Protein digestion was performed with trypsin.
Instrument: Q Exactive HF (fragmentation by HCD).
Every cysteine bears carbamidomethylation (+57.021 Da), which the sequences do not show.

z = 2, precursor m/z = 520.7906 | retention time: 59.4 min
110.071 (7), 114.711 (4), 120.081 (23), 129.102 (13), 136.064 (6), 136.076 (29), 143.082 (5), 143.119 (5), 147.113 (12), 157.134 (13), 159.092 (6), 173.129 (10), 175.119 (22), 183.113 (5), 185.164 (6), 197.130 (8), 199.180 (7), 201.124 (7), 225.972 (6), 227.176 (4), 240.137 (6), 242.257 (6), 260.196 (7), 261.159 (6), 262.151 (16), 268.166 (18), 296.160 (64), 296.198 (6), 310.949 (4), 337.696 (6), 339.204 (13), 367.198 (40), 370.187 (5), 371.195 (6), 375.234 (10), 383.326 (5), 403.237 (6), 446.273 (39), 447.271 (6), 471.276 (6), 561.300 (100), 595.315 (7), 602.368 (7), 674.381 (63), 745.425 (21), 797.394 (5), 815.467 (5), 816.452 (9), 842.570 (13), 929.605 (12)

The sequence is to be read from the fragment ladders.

The precursor, m/z 520.7906 with charge state 2+, has neutral mass 1039.567 Da.

y series, read from the C-terminus, beginning at water plus a proton (19.018):
y1 175.119: +156.101 = R
y2 262.151: +87.032 = S
y3 375.234: +113.083 = L/I
y4 446.273: +71.039 = A
y5 561.300: +115.027 = D
y6 674.381: +113.081 = L/I
y7 745.425: +71.044 = A
y8 816.452: +71.027 = A
MH+ minus the last y ion: 224.12 = an unassigned stretch

b series, N-terminal residue first, counted from a proton (1.007):
b? 296.160: +295.153 = an unassigned stretch
b? 367.198: +71.038 = A
b? 595.315: +228.117 = possibly D + L/I, or E + V (order not shown)

The steps fix <224.12>AALDALSR, where a mass stands for residues that they leave open. Each L may be isoleucine.

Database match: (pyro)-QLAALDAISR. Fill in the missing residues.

The gap of 224.12 is (pyro)-QL, calculated 224.116.
Calculated mass 1039.566 Da; observed 1039.567 Da.

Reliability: 99%
Matched peaks: 175.119: y1; 262.151: y2; 375.234: y3; 446.273: y4; 561.300: y5; 674.381: y6; 337.696: y6 2+; 745.425: y7; 816.452: y8; 296.160: b3; 367.198: b4; 595.315: b6; 197.130: a2; 268.166: a3; 339.204: a4; 143.082: int. AA; 173.129: int. IS-CO; 183.113: int. IS-H2O; 201.124: int. IS; 371.195: int. AALD